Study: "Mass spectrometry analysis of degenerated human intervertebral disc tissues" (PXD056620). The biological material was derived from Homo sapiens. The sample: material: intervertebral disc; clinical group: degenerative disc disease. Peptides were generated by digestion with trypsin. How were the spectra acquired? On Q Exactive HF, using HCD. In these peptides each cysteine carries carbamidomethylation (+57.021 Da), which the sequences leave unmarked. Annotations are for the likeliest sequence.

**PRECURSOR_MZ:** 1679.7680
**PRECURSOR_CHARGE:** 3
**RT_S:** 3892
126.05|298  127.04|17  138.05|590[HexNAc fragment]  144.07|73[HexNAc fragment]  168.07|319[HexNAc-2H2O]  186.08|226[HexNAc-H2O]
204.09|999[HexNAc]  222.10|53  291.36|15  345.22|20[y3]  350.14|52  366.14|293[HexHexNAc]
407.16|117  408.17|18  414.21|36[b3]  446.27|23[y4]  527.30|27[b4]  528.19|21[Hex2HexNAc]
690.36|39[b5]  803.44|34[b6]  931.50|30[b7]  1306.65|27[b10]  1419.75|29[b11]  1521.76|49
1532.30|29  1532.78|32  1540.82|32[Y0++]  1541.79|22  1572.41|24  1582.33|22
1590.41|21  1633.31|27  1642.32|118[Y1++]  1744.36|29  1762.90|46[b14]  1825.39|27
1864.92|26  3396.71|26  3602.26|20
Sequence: IHYLYLQNNFITELPVESFQNATGLR plus an N-glycan near 1956 Da; its composition is open, taking the precursor as the M+1 isotope peak (highly likely)